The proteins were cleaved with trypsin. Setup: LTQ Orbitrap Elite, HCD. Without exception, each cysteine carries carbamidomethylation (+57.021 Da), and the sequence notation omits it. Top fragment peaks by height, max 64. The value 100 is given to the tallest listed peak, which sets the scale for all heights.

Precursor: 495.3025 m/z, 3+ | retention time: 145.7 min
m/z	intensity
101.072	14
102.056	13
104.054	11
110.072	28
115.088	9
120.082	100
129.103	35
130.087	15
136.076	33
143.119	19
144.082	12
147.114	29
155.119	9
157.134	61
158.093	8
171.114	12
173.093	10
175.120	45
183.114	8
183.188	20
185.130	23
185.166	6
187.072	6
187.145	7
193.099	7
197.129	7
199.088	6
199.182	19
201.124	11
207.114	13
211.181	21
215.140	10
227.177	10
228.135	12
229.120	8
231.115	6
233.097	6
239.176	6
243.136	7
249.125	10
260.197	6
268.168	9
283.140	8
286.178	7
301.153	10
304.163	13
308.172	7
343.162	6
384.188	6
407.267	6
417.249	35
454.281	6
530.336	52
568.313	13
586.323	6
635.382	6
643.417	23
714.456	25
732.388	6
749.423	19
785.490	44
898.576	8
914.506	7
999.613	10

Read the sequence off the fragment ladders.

Precursor record: m/z 495.3025 | charge 3+ | neutral mass 1482.886 Da.

We read the y series from the C-terminus, starting from water plus a proton (19.018):
y1 175.120: +156.102 = R
y2 304.163: +129.043 = E
y3 417.249: +113.086 = L/I
y4 530.336: +113.087 = L/I
y5 643.417: +113.081 = L/I
y6 714.456: +71.039 = A
y7 785.490: +71.034 = A
y8 898.576: +113.086 = L/I
Gap from the last y ion to MH+: 585.32 = an unassigned stretch

The b ladder begins at 1.007 (a proton) and is read from the N-terminus:
b2 185.130: +184.123 = possibly A + L/I (order not shown)
b3 286.178: +101.048 = T
b ion 586.323: +300.145 = an unassigned stretch

Together the steps give [184.123 Da]T[300.145 Da]LAALLLER, with each open stretch written as its mass. L stands for leucine or isoleucine, which have the same mass.

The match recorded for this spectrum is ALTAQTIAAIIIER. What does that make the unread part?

184.123: AL, 184.121 by calculation
300.145: AQT, 300.143 by calculation
The whole peptide comes to 1482.877 Da, against 1482.886 measured.

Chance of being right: 99%
Ions assigned: a2 (157.134), y4 (530.336), y1 (175.120), y7 (785.490), y3 (417.249), y6 (714.456), y5 (643.417), b2 (185.130), Q immonium (101.072), E immonium (102.056), y2 (304.163), b6-H2O (568.313), internal-TAQ (301.153), b3-H2O (268.168), internal-TAQ-H2O (283.140), y8 (898.576), y1-NH3 (158.093), b3 (286.178), b6 (586.323)